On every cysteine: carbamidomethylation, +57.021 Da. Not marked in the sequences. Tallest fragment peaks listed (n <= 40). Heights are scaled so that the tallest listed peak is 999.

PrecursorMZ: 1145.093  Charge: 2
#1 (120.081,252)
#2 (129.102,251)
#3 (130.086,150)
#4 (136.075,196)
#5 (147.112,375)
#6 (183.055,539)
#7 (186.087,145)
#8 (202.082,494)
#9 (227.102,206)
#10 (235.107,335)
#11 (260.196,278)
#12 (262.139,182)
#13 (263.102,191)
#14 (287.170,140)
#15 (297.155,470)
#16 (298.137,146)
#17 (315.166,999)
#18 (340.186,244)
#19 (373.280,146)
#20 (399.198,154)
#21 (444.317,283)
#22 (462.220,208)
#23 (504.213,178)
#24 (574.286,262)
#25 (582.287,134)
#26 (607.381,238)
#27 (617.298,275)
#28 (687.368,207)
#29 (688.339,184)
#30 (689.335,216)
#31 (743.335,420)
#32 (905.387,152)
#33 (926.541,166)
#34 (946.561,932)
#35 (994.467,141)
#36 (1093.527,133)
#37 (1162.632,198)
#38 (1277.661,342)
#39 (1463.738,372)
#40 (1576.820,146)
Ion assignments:
y1 147.11
y2 260.20
y3 373.28
y4 444.32
y5 607.38
y8 946.56
y10 1162.63
y11 1277.66
y12 1463.74
y13 1576.82
b2 202.08
b3 315.17
y1-H2O 129.10
y1-NH3 130.09
b3-H2O 297.16
b3-NH3 298.14
b6-NH3 582.29
a3 287.17
internal PE 227.10
internal YA 235.11
internal PEL 340.19
internal LNGN 399.20
internal PELYA 574.29
internal PELYAI 687.37
immonium Y 136.08
What it could be: {"NSILNGNLWDTDPELYAIIK": 0.99}
Share of listed intensity explained: 69% | Bond coverage: 12 of 19 | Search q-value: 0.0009 | Precursor neutral mass: 2288.171 Da | Peptide ends: one end was not made by the enzyme

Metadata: Species listed for the study: Spodoptera frugiperda and Trichoplusia ni. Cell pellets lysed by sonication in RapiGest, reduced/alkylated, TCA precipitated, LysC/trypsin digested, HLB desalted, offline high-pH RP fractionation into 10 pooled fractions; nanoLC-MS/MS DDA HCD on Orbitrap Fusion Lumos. Digestion: trypsin. Fragment peaks have been charge-reduced to 1+ wherever their charge could be determined.